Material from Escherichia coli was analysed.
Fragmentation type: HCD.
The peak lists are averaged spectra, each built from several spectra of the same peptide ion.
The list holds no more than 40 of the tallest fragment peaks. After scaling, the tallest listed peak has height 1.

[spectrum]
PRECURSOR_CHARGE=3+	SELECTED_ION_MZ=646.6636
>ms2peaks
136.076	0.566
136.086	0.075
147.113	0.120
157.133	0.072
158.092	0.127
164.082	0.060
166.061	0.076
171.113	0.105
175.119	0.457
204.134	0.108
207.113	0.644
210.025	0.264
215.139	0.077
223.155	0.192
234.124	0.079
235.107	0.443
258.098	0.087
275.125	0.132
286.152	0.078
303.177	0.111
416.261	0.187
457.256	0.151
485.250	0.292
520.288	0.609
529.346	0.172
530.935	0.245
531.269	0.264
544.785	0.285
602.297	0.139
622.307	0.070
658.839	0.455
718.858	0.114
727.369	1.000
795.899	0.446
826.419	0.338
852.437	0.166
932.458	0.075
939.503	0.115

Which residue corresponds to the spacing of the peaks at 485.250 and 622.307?
Observed 137.057, residue mass 137.059, matched to histidine (H).

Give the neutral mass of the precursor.
The m/z less the proton mass (1.00728), all multiplied by 3, is 1936.969 Da.

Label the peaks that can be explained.
y12^2	727.369
a2	207.113
imm Y	136.076
y1	175.119
y11^2	658.839
y13^2	795.899
b2	235.107
b4	485.250
y9^2	544.785
y13^3 isotope	531.269
y13^3	530.935
y4	416.261
y5	529.346
y14^2	852.437
a4	457.256
y10^2	602.297
int HH	275.125
y1-17	158.092
y12-17^2	718.858
y3	303.177
int LG	171.113
b4-18^2	234.124
y3-17	286.152
y8	932.458
b5	622.307

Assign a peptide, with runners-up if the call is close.
- AYLHHLDRC[Carbamidomethyl]NEILGAR, 0.99